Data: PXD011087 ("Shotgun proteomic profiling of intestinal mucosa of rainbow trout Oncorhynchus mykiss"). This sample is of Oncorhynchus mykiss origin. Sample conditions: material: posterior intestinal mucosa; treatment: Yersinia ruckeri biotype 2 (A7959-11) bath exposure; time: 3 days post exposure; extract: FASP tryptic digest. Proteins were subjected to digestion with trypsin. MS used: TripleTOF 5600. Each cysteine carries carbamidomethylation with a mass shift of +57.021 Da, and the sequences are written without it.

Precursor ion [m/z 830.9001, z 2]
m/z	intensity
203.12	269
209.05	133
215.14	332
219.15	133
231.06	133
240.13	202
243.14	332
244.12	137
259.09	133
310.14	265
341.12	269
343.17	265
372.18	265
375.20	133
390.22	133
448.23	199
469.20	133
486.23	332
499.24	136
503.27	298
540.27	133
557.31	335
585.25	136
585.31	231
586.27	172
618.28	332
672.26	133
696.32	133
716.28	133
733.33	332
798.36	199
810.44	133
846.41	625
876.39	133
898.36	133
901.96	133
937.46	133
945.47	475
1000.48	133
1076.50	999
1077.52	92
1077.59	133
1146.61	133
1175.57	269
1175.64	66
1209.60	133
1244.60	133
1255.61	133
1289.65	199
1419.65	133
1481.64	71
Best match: IEENVMVLDDQNNK
Confidence: 99%
Runners-up: none found
PTMs: none | Monoisotopic mass: 1659.7774 Da | Error: +5.0 ppm | Matched intensity: 51% | Backbone bonds with an ion: 10 of 13 | Precursor neutral mass: 1659.786 Da
Ion assignments:
215.14 → a2
231.06 → int. DD
243.14 → b2
372.18 → b3
375.20 → y3
469.20 → b4-17
486.23 → b4
503.27 → y4
618.28 → y5
716.28 → y6-17
733.33 → y6
798.36 → b7-17
846.41 → y7
945.47 → y8
1076.50 → y9
1175.57 → y10
1289.65 → y11